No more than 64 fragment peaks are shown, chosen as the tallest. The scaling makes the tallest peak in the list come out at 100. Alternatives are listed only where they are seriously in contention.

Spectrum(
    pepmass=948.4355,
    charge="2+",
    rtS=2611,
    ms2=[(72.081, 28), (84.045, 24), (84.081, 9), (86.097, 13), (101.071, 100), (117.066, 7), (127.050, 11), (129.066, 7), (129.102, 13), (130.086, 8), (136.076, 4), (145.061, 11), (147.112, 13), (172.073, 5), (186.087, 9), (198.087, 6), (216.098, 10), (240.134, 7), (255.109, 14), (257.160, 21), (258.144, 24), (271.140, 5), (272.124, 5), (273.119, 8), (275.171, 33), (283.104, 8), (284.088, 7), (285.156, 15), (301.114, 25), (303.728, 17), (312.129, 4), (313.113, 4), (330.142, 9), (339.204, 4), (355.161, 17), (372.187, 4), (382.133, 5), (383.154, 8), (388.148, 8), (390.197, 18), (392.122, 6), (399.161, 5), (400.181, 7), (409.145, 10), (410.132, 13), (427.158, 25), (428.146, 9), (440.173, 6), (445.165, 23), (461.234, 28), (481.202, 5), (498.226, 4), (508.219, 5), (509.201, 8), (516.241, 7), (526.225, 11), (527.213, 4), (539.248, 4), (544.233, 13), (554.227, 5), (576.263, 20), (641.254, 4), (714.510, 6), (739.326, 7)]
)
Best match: GSQGDVNGIITDYDADQK
Probability: 0.99
Elemental formula: C78H122N22O33
Theoretical neutral mass: 1894.8545 Da
Error: +1.0 ppm
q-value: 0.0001
Protein: Cell shape-determining protein MreC (mreC, A0A3F3H172)
Protein positions: 193-210
Measured neutral mass: 1894.856 Da
Ions assigned:
147.112	y1 +K
275.171	y2 +Q
390.197	y3 +D
461.234	y4 +A
576.263	y5 +D
739.326	y6 +Y
145.061	b2 +GS
273.119	b3 +Q
330.142	b4 +G
445.165	b5 +D
544.233	b6 +V
129.102	y1-H2O
130.086	y1-NH3
257.160	y2-H2O
258.144	y2-NH3
372.187	y3-H2O
127.050	b2-H2O
255.109	b3-H2O
312.129	b4-H2O
313.113	b4-NH3
427.158	b5-H2O
526.225	b6-H2O
527.213	b6-NH3
641.254	b7-NH3
117.066	a2
516.241	a6
172.073	int(NG)
186.087	int(QG)
198.087	int(SQ-H2O)
216.098	int(SQ)
271.140	int(VNG)
272.124	int(GDV)
285.156	int(NGI)
301.114	int(QGD)
388.148	int(SQGD)
400.181	int(QGDV)
72.081	immonium V
84.045	immonium Q-NH3
84.081	immonium K-NH3
86.097	immonium L/I
101.071	immonium Q
136.076	immonium Y

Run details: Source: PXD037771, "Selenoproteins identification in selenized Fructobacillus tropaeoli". The sample was taken from Fructobacillus tropaeoli. Conditions of this sample: strain: CRL 2034; material: cell-free extract; medium: MRSf; time: 24 h growth; extract: size-exclusion chromatography selenium peak fraction, trypsin digest. Peptides were generated by digestion with trypsin. Instrument: Q Exactive HF, HCD.